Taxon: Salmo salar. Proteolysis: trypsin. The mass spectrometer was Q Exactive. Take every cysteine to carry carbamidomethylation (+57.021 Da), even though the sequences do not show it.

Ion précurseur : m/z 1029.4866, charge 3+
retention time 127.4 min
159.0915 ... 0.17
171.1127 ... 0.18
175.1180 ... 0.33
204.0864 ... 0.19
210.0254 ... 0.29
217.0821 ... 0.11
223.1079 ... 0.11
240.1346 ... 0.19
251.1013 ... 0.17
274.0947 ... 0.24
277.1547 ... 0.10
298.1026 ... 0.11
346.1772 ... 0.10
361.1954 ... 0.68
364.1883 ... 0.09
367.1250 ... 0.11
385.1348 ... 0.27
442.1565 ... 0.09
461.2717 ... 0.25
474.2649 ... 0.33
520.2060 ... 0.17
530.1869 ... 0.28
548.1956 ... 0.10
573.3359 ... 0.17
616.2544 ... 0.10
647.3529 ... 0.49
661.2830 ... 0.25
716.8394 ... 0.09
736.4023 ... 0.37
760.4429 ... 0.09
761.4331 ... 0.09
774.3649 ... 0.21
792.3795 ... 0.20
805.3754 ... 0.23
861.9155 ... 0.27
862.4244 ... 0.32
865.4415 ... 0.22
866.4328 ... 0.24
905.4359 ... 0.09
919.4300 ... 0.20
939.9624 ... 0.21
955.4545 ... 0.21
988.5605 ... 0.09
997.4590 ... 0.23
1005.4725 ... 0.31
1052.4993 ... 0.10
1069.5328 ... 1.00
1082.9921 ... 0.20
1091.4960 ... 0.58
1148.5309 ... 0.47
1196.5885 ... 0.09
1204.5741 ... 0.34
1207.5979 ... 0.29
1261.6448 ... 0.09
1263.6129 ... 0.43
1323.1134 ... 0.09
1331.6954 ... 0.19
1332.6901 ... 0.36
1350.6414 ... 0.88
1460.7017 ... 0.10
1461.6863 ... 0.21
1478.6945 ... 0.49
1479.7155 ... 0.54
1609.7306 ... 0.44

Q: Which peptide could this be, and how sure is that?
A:
1) EGESYLLIGDTADLMQSGHGFEYVLGER, firm, 99%

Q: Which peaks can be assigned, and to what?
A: 171.11: int. IG, 175.12: y1, 217.08: int. ES, 223.11: int. SY-CO, 251.10: int. SY, 277.15: int. YL, 298.10: b3-H2O, 346.18: int. SYL-H2O, 364.19: int. SYL, 385.13: b4-H2O, 474.26: y4, 548.20: b5-H2O, 573.34: y5, 661.28: b6-H2O, 736.40: y6, 774.36: b7-H2O, 792.38: b7, 805.38: y14^2, 861.92: y15^2, 862.42: y15^2 isotope, 865.44: y7, 919.43: y16^2, 1005.47: y18^2, 1052.50: y9-NH3, 1069.53: y9, 1082.99: y20-NH3^2, 1091.50: y20^2, 1204.57: y22^2, 1263.61: y11, 1350.64: y12, 1460.70: y13-H2O, 1461.69: y13-NH3, 1478.69: y13, 1609.73: y14

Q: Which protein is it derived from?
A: LOW QUALITY PROTEIN: complement C3 (LOC106586139, A0A1S3PMF1), residues 1583 to 1610.